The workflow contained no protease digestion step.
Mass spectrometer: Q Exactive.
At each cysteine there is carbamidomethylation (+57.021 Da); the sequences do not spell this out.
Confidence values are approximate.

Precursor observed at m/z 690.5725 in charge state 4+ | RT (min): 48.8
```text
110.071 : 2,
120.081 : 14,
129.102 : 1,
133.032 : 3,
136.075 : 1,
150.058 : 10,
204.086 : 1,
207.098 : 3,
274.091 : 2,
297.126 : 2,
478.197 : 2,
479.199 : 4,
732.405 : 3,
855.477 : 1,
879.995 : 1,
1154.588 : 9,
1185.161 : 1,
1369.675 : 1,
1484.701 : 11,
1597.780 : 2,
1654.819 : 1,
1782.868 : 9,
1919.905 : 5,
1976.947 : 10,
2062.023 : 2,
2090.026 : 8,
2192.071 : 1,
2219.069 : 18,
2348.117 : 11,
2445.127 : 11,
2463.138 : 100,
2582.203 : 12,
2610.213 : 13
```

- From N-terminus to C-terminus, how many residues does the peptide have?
  24 residues in total.

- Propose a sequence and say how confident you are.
  RSLDRNLPSDSQDLGQHGLEEDFM [99%]

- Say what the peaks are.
  imm. H 110.071; imm. F 120.081; y1 150.058; y2 297.126; b7 855.477; b10 1154.588; b12 1369.675; b13 1484.701; b14 1597.780; b15 1654.819; b16 1782.868; b18 1976.947; a19 2062.023; b19 2090.026; b20 2219.069; b21 2348.117; b22-H2O 2445.127; b22 2463.138; a23 2582.203; b23 2610.213